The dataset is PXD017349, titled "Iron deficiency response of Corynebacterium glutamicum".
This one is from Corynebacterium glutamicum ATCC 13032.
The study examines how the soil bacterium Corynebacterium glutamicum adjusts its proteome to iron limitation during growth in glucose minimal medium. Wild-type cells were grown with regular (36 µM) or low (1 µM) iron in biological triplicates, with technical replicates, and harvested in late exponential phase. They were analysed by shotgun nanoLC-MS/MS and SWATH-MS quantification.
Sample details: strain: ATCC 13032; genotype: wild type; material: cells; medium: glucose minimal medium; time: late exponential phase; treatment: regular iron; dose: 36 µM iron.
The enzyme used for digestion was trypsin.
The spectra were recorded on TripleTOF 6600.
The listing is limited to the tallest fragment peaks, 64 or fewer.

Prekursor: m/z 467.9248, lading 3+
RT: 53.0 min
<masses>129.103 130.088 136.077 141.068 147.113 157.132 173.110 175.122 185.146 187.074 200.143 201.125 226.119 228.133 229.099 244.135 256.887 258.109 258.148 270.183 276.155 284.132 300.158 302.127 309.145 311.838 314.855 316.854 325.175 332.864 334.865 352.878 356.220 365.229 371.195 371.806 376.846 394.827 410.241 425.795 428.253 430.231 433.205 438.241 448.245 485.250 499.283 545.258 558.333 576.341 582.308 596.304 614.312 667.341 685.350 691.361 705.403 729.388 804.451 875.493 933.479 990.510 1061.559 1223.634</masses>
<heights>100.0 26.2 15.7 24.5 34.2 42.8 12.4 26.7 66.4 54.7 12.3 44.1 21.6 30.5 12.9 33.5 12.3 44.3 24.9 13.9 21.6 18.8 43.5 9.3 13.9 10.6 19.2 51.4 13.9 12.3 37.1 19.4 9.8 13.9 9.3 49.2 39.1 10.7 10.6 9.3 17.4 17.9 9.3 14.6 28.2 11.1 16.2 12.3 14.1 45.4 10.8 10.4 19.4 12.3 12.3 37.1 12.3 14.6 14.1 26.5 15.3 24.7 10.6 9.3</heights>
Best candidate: AGVLADALDKATEK
Match probability: 99%
Formula: C60H104N16O22; Calculated monoisotopic mass: 1400.7511 Da; Matched intensity: 41%; Protein's organism: Corynebacterium glutamicum; Neutral mass: 1400.753 Da; Order not shown by the fragments: A1-V3, A11-T12
Assignments:
- 129.103: y1-H2O
- 576.341: y5
- 258.109: internal ADA
- 300.158: internal LAD
- 691.361: y6
- 147.113: y1
- 228.133: b3
- 448.245: y4
- 875.493: y8
- 130.088: y1-NH3
- 258.148: y2-H2O
- 990.510: y9
- 276.155: y2
- 430.231: y4-H2O
- 428.253: internal ALDK
- 438.241: y8++
- 804.451: y7
- 558.333: y5-H2O
- 270.183: internal GVL
- 200.143: a3
- 1061.559: y10
- 371.195: internal LADA